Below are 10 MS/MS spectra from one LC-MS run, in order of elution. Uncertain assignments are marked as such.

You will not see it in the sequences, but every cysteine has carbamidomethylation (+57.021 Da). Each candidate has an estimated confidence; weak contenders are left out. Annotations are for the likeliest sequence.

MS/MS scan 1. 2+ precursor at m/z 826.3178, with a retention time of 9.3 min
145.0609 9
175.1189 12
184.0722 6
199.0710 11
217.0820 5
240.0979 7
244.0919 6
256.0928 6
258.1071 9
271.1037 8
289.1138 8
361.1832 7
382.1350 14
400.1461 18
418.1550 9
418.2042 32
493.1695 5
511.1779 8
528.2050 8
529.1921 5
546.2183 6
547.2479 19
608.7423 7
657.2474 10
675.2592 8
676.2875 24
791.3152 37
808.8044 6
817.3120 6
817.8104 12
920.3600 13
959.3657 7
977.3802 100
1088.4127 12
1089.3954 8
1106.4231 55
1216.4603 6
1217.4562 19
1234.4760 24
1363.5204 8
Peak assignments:
y9+: 977.3802
y10+: 1106.4231
y7+: 791.3152
y4+: 418.2042
y11+: 1234.4760
y6+: 676.2875
y11-NH3+: 1217.4562
y5+: 547.2479
b5-H2O+: 400.1461
y8+: 920.3600
precursor-NH3++: 817.8104
y1+: 175.1189
y10-H2O+: 1088.4127
int SE-H2O: 199.0710
b7-H2O+: 657.2474
b5+: 418.1550
int EQ: 258.1071
b2+: 145.0609
b4-H2O+: 271.1037
y12+: 1363.5204
b4+: 289.1138
b6-H2O+: 528.2050
y10-NH3+: 1089.3954
b7+: 675.2592
y11-H2O++: 608.7423
y3+: 361.1832
int EQ-H2O: 240.0979
y9-H2O+: 959.3657
b6+: 546.2183
b3-H2O+: 184.0722
precursor-H2O++: 817.3120
y11-H2O+: 1216.4603
int EGG: 244.0919
b6-NH3+: 529.1921
int SE: 217.0820
Top hit: GSGSEQEGEDEEGGER (0.99)

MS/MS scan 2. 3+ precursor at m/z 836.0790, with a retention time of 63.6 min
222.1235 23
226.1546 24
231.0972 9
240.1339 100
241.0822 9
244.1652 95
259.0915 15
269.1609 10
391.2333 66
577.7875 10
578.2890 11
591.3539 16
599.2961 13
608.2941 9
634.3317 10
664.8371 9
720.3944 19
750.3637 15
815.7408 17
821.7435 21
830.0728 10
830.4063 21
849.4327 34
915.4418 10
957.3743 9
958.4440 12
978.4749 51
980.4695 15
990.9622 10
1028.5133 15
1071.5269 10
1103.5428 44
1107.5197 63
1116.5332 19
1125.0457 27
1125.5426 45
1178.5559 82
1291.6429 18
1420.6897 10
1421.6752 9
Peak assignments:
y2+: 244.1652
y10+: 1178.5559
y3+: 391.2333
y9+: 1107.5197
y8+: 978.4749
y19++: 1103.5428
y7+: 849.4327
y2-H2O+: 226.1546
precursor-NH3+++: 830.4063
y6+: 720.3944
y11+: 1291.6429
y5+: 591.3539
int EE: 259.0915
b10-H2O++: 599.2961
b16++: 958.4440
y17++: 990.9622
y12+: 1420.6897
precursor-H2O+++: 830.0728
b11++: 664.8371
int EE-H2O: 241.0822
int TE: 231.0972
b10++: 608.2941
Top hit: (carb)-EKPKSDKTEEIAEEEETVFPK (0.98)

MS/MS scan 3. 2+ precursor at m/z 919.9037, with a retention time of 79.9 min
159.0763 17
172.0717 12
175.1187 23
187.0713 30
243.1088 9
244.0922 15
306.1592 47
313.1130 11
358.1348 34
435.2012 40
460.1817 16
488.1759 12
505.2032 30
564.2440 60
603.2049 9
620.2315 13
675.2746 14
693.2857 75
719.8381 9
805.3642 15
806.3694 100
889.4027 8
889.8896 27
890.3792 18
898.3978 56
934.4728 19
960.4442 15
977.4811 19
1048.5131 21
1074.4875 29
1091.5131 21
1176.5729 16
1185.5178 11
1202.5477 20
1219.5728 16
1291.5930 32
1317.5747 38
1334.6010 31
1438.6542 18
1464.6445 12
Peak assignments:
y6+: 806.3694
y5+: 693.2857
y4+: 564.2440
y2+: 306.1592
y3+: 435.2012
y10-NH3+: 1317.5747
b4+: 358.1348
y10+: 1334.6010
b2+: 187.0713
b5+: 505.2032
y8-NH3+: 1074.4875
y1+: 175.1187
y8+: 1091.5131
y9-NH3+: 1202.5477
a2+: 159.0763
y9+: 1219.5728
y7-NH3+: 960.4442
b3+: 244.0922
y5-H2O+: 675.2746
b6+: 620.2315
b5-NH3+: 488.1759
y11-NH3+: 1464.6445
int GN: 172.0717
b6-NH3+: 603.2049
int QN: 243.1088
Top hit: DAGNFDQNK(carb)LEEEMR (0.99)

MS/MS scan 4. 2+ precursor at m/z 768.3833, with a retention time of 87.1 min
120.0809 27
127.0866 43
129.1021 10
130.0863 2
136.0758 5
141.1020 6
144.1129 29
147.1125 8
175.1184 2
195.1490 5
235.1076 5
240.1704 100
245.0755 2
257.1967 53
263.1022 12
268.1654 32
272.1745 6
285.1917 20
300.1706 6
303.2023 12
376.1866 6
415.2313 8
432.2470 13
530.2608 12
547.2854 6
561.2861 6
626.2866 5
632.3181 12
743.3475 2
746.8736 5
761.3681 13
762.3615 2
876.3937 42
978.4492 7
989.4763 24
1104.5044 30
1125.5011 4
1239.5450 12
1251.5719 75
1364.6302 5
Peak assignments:
y11+: 1251.5719
a2+: 257.1967
y8+: 876.3937
b2-NH3+: 268.1654
a1+: 144.1129
imm(F): 120.0809
y9+: 989.4763
b2+: 285.1917
y7+: 761.3681
y4+: 432.2470
b4-NH3+: 530.2608
int FD: 263.1022
y3+: 303.2023
y6+: 632.3181
y1-H2O+: 129.1021
y1+: 147.1125
b3-NH3+: 415.2313
b4+: 547.2854
y5+: 561.2861
int IFD: 376.1866
y11++: 626.2866
int FD-CO: 235.1076
y1-NH3+: 130.0863
int DE: 245.0755
Top hit: (carb)-KIFDIDEAEEGVK (0.98)

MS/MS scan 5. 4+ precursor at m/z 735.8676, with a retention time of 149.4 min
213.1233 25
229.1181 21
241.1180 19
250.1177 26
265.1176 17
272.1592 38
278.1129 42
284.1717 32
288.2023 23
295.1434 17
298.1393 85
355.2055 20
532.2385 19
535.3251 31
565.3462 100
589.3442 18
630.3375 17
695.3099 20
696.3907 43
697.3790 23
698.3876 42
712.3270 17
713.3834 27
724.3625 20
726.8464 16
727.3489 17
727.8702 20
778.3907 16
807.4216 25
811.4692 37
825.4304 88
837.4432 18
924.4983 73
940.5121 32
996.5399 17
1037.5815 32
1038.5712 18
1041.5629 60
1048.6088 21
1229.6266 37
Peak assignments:
y5+: 565.3462
y7+: 825.4304
y8+: 924.4983
y6+: 696.3907
y9+: 1037.5815
y2+: 284.1717
y7-H2O+: 807.4216
y3+: 355.2055
Top hit: (carb)-TGLYNYYDDEKEKLQIVEMPLAHK (0.55) or TGLYNYYDDEK(carb)EKLQIVEMPLAHK (0.20) or TGLYNYYDDEKEK(carb)LQIVEMPLAHK (0.15)
Positional isomers that this scan does not fully resolve.

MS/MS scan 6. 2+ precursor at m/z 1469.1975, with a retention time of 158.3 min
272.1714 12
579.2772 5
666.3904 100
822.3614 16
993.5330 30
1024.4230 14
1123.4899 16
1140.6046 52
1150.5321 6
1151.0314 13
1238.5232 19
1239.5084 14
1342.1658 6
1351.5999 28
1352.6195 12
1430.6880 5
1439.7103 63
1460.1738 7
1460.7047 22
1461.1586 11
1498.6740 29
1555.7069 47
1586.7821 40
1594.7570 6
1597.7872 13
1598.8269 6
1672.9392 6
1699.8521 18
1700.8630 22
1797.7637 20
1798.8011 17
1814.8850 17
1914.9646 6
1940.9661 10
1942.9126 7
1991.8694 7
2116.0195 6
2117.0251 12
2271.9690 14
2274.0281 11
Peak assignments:
y6+: 666.3904
y13+: 1439.7103
y10+: 1140.6046
y14+: 1586.7821
y9+: 993.5330
b13+: 1498.6740
b12+: 1351.5999
y15+ 13C: 1700.8630
b16+: 1797.7637
b11+: 1238.5232
y15+: 1699.8521
y16+: 1814.8850
b10+: 1123.4899
b7+: 822.3614
b9+: 1024.4230
b20+: 2271.9690
y19+ 13C: 2117.0251
y2+: 272.1714
precursor-H2O++: 1460.1738
y19+: 2116.0195
b5+: 579.2772
Top hit: KTSFDQDSDVDIFPSDFPTEPPSLPR (0.90)

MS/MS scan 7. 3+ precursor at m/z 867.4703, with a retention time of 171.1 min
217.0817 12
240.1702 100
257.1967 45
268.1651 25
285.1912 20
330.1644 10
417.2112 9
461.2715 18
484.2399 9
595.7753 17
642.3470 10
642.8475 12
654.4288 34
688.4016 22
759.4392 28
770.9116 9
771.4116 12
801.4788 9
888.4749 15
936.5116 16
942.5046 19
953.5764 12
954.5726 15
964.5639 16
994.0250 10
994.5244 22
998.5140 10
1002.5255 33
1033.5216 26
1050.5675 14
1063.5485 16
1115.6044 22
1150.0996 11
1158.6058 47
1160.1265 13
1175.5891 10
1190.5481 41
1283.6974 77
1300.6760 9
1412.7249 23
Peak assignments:
y12+: 1283.6974
y21++: 1158.6058
a2+: 257.1967
y9+: 1002.5255
y7+: 759.4392
b2-NH3+: 268.1651
y13+: 1412.7249
y10+: 1115.6044
y18++ 13C: 994.5244
y6+: 688.4016
b2+: 285.1912
y4+: 461.2715
y17++: 936.5116
y8+: 888.4749
y19++: 1050.5675
int SE: 217.0817
y12++ 13C: 642.8475
y14++ 13C: 771.4116
y21-NH3++: 1150.0996
int ISE: 330.1644
y12++: 642.3470
y18++: 994.0250
b11-NH3+: 1300.6760
b4-NH3+: 484.2399
y14++: 770.9116
Top hit: (carb)-KISELDAFLKEPALNEANLSNLK (0.99)

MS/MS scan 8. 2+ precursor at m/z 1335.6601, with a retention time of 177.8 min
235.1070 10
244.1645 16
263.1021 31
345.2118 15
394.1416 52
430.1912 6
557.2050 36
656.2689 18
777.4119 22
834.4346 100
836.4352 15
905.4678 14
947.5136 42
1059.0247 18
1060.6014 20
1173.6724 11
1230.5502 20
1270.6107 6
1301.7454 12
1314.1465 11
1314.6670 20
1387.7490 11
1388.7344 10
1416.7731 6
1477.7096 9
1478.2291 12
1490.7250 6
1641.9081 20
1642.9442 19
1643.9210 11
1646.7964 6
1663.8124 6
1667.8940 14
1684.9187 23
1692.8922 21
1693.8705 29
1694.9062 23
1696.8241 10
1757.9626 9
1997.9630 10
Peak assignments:
y8+: 834.4346
b3+: 394.1416
y9+: 947.5136
b4+: 557.2050
b2+: 263.1021
y15+: 1684.9187
y7+: 777.4119
y10+: 1060.6014
b5+: 656.2689
y2+: 244.1645
y3+: 345.2118
y15-NH3+: 1667.8940
y12+: 1301.7454
y11+: 1173.6724
a2+: 235.1070
y13+: 1416.7731
int VSQD: 430.1912
Top hit: DFMYVSQDPK(carb)DQLLLGPTYATPK (0.99)

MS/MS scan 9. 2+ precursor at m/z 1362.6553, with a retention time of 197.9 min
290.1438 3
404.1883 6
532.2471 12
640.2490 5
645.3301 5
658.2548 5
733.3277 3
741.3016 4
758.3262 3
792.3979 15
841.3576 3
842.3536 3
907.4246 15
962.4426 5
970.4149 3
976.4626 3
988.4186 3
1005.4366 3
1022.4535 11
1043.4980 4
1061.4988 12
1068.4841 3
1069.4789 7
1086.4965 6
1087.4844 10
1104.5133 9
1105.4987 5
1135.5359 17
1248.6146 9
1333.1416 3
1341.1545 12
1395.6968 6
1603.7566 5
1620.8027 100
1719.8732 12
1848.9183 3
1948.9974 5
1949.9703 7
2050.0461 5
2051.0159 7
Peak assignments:
y13+: 1620.8027
y9+: 1135.5359
y7+: 907.4246
y6+: 792.3979
y4+: 532.2471
y14+: 1719.8732
y8+: 1022.4535
b11-NH3+: 1087.4844
y10+: 1248.6146
b11+: 1104.5133
y11+: 1395.6968
y3+: 404.1883
b11-H2O+: 1086.4965
y5+: 645.3301
y13-NH3+: 1603.7566
b7-NH3+: 658.2548
y17+: 2050.0461
y16+: 1948.9974
b10+: 1005.4366
b10-NH3+: 988.4186
b8-H2O+: 758.3262
y2+: 290.1438
Top hit: (carb)-GATGCGKTTQVPQFILDDFIQNDR (0.99)

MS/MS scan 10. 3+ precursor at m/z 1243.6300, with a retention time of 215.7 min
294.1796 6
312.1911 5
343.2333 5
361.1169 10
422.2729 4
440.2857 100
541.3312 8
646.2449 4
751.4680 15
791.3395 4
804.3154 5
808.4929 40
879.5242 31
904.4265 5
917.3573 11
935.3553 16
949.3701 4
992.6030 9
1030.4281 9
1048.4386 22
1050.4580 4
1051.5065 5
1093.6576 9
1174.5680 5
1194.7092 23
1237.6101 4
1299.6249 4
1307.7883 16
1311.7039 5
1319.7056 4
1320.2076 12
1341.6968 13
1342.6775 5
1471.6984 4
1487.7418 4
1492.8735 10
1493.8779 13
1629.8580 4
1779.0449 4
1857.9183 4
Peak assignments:
y4+: 440.2857
y8+: 808.4929
y9+: 879.5242
y12+: 1194.7092
b10+: 1048.4386
y13+: 1307.7883
b9+: 935.3553
y7+: 751.4680
y15+ 13C: 1493.8779
b9-H2O+: 917.3573
y15+: 1492.8735
int CEA: 361.1169
y11+: 1093.6576
y10+: 992.6030
b10-H2O+: 1030.4281
y5+: 541.3312
int PPV: 294.1796
b8+: 804.3154
y3+: 343.2333
int PLT: 312.1911
b6+: 646.2449
y4-H2O+: 422.2729
precursor-H2O+++: 1237.6101
int PLECQY: 791.3395
Top hit: VGECEASAMLPLECQYLNK(carb)NALTTLAGPLTPPVK (0.90)

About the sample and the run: The origin of the sample is Homo sapiens. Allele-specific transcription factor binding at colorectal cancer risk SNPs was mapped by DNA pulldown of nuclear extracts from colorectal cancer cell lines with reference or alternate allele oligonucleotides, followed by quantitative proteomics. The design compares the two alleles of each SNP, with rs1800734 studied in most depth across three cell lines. The proteins were cleaved with trypsin. MS2 fragmentation method: HCD.